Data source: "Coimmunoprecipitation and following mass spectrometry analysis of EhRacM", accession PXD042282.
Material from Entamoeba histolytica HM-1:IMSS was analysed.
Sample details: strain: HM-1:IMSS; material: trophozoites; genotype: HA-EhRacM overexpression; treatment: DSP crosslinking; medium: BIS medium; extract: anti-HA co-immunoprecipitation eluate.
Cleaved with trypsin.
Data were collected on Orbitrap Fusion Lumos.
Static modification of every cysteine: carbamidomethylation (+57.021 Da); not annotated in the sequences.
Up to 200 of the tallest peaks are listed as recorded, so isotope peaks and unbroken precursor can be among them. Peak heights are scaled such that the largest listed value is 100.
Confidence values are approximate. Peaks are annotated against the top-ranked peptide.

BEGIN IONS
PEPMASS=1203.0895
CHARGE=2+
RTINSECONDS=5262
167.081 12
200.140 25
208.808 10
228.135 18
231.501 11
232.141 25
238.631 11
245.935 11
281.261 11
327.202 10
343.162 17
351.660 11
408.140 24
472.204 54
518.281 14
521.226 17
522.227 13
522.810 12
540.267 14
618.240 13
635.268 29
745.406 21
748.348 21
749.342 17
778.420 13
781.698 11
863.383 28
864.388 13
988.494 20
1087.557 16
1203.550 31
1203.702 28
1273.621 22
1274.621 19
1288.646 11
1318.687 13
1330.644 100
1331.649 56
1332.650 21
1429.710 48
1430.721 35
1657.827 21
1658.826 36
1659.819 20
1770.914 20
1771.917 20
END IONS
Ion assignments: 518.281 -> y4, 745.406 -> y6 +NL, 988.494 -> y8 +NE, 1087.557 -> y9 +V, 1273.621 -> y11 +GE, 1330.644 -> y12 +G, 1429.710 -> y13 +V, 1657.827 -> y15 +DI, 1770.914 -> y16 +I, 228.135 -> b2 +NI, 343.162 -> b3 +D, 472.204 -> b4 +E, 635.268 -> b5 +Y, 748.348 -> b6 +I, 863.383 -> b7 +D, 618.240 -> b5-NH3, 200.140 -> a2, 327.202 -> IVGG internal, 408.140 -> DEY internal, 521.226 -> IDEY internal, 864.388 -> b7 isotope, 1274.621 -> y11 isotope, 1331.649 -> y12 isotope, 1332.650 -> y12 2nd isotope, 1430.721 -> y13 isotope, 1658.826 -> y15 isotope, 1659.819 -> y15 2nd isotope, 1771.917 -> y16 isotope
First choice: NIDEYIDIVGGEVNENLEELK - 99%
Modified residues: none | Elemental formula: C104H165N25O40 | Calculated monoisotopic mass: 2404.1646 Da | Matched intensity: 74% | Cleavages seen: 13 of 20 | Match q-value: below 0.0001 | Protein match: Nucleosome assembly protein, putative (EHI_120340, C4M8H9) | Organism: Entamoeba histolytica | Residues the ladder does not order: N1-I2, G11-E12, N14-E15, N16-L17, E18-K21